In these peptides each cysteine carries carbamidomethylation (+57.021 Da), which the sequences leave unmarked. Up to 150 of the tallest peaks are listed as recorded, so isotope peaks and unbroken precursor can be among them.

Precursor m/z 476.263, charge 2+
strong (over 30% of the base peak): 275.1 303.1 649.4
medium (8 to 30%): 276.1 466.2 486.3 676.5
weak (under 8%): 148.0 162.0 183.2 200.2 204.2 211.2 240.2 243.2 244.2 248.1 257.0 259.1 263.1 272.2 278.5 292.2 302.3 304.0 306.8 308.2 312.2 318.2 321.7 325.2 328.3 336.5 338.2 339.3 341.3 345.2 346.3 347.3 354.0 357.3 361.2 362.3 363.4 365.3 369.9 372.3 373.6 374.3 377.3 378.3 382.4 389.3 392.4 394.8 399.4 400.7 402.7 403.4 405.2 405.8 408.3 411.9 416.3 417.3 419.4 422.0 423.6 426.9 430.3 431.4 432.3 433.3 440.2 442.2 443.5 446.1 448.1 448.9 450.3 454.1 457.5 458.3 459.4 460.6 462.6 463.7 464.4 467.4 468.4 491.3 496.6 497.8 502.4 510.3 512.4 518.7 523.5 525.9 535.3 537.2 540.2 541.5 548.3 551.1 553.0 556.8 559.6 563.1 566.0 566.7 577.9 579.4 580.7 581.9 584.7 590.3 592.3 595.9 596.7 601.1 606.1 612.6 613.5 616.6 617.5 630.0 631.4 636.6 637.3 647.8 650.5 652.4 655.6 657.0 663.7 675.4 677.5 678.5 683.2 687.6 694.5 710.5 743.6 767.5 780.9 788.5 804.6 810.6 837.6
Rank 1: no confident match

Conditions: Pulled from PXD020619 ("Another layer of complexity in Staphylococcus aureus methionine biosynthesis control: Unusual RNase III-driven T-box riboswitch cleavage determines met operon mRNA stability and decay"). This one is from Staphylococcus aureus subsp. aureus str. Newman. Digest: trypsin. The spectra were recorded with CID fragmentation. Expect fragment mass errors of up to 0.5 m/z.